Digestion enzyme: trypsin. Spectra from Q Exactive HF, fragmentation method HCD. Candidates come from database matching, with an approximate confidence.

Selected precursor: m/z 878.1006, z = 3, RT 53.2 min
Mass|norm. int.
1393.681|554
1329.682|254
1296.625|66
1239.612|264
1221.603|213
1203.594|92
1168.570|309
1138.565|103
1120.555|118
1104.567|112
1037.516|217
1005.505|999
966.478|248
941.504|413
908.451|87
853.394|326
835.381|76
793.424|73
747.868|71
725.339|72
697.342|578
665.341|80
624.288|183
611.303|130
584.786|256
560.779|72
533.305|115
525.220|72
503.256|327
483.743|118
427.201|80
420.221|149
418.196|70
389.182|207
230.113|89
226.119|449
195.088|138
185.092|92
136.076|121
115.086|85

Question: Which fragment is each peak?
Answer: 136.076 is Y immonium; 195.088 is b2; 226.119 is internal-PQ; 230.113 is internal-TQ; 389.182 is internal-PQY; 418.196 is b8-H2O++; 420.221 is y4; 427.201 is b8++; 483.743 is b9++; 503.256 is y9++; 525.220 is b5; 533.305 is y5; 560.779 is b11-H2O++; 584.786 is y10++; 611.303 is b12-H2O++; 624.288 is b6; 665.341 is y12-CH4SO++; 697.342 is y12++; 725.339 is b7; 747.868 is y13++; 793.424 is y7; 835.381 is b8-H2O; 853.394 is b8; 908.451 is y8; 941.504 is y9-CH4SO; 966.478 is b9; 1005.505 is y9; 1037.516 is b10; 1104.567 is y10-CH4SO; 1120.555 is b11-H2O; 1138.565 is b11; 1168.570 is y10; 1221.603 is b12-H2O; 1239.612 is b12; 1296.625 is y11; 1329.682 is y12-CH4SO; 1393.681 is y12

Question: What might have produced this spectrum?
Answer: GHSGWVTQIATTPQYPDM(+15.99)ILSASR - secure

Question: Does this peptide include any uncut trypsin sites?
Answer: No missed sites.

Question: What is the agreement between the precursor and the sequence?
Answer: +1.8 ppm, based on a calculated m/z of 878.0990.